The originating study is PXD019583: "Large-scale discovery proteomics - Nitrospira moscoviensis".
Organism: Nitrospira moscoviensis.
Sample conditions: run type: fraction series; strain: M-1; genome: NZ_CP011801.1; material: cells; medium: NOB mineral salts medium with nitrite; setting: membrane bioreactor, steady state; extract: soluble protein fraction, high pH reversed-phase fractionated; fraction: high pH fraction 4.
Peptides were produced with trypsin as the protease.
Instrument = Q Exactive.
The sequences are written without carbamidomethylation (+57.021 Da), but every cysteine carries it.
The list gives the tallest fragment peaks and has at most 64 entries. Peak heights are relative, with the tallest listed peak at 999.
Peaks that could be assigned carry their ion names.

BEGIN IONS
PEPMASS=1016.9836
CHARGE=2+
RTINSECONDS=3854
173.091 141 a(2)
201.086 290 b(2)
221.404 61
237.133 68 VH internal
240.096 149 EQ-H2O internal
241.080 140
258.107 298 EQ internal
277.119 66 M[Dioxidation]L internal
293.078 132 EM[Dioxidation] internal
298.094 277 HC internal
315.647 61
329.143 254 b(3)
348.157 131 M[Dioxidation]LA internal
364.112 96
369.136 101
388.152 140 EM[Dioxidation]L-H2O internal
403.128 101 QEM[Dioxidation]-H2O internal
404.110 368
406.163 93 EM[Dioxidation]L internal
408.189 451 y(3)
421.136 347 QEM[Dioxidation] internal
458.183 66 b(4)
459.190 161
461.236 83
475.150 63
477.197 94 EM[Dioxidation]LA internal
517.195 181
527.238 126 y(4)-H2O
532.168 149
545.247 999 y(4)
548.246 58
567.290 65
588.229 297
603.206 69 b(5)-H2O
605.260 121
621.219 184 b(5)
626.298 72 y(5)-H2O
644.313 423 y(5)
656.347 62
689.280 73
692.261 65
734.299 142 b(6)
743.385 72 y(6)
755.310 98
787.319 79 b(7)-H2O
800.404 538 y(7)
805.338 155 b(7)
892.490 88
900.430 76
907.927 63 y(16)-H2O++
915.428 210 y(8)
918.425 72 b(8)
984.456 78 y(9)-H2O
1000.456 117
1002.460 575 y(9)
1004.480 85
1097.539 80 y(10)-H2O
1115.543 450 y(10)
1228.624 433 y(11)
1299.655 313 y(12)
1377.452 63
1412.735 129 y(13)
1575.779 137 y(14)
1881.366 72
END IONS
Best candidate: AEQEM[Dioxidation]LALLSDGVVHCTK
Chance of being right: 0.90
Lower-ranked matches: none in contention
Modifications: dioxidation on M5 | Precursor mass error: -3.9 ppm | Bonds covered: 14 of 17 | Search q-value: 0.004 | Measured neutral mass: 2031.953 Da